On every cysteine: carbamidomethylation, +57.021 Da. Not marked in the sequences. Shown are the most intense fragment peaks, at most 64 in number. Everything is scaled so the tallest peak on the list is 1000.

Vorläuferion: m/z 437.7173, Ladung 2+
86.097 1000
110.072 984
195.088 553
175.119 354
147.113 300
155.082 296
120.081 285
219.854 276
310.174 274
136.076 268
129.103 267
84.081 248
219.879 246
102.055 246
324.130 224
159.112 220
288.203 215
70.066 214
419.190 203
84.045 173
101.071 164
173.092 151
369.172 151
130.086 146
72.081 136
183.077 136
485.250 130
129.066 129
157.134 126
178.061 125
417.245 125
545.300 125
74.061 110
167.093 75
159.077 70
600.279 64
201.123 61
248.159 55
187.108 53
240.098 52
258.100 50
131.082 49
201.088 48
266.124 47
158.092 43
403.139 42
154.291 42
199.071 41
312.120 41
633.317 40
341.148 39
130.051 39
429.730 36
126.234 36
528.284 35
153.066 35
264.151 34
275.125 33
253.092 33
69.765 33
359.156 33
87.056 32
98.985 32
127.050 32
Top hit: EAEQELR
Match confidence: 95%
Mods: none
Mass error: +1.0 ppm
Share of listed intensity explained: 29%
Backbone bonds with an ion: 5 of 6
From protein: Muscle-specific protein 300 kDa (Msp300, M9MRD1)
Residues: 10465-10471
Measured neutral mass: 873.420 Da
Stretches of unproven order: E1-A2
Peaks accounted for:
84.045  Imm-E-H2O
86.097  Imm-L/I
101.071  Imm-Q
102.055  a1
158.092  y1-NH3
173.092  a2
175.119  y1
183.077  b2-H2O
201.088  b2
264.151  y4-H2O²⁺
288.203  y2
312.120  b3-H2O
417.245  y3
528.284  y4-NH3
545.300  y4

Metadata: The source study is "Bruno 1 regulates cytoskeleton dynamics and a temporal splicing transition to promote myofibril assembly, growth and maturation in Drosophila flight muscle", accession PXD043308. Species of origin: Drosophila melanogaster. Experimental condition: material: flight muscle. Proteolysis: trypsin. Acquisition details: instrument Q Exactive HF, fragmentation HCD.